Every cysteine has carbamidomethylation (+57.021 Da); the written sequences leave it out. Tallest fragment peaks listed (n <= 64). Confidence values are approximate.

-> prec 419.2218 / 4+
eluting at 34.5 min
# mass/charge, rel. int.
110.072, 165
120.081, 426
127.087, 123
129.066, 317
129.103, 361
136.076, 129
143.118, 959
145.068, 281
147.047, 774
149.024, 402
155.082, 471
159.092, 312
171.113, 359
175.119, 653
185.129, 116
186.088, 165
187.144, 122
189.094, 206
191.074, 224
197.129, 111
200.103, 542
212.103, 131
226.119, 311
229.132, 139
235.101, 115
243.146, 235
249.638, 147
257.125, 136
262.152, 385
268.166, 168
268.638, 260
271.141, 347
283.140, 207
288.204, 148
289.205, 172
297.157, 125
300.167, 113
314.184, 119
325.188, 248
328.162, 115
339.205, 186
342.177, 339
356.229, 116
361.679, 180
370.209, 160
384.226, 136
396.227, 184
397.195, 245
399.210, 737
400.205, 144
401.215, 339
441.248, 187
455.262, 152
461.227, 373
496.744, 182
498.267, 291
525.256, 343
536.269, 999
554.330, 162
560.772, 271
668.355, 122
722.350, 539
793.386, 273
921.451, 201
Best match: AVAGAALAGAGAAWHHSR
Probability: 99%
Could also be: n/a
Modifications: none
Monoisotopic mass: 1672.8546 Da
Mass error: +2.1 ppm
Matched intensity: 54%
Species: Homo sapiens
Neutral mass: 1672.858 Da
Ion assignments:
  110.072 Imm-H
  129.066 int AG
  143.118 a2
  159.092 Imm-W
  171.113 b2
  175.119 y1
  185.129 int AL
  186.088 int GAG
  200.103 int AGA
  257.125 int AGAG
  262.152 y2
  268.638 y4^2
  271.141 int AGAA
  361.679 y5^2
  370.209 b5
  397.195 y6^2
  399.210 y3
  441.248 b6
  461.227 y8^2
  496.744 y9^2
  525.256 y10^2
  536.269 y4
  554.330 b7
  560.772 y11^2
  722.350 y5
  793.386 y6
  921.451 y8

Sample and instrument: Sample from Homo sapiens. Fragmentation technique: HCD.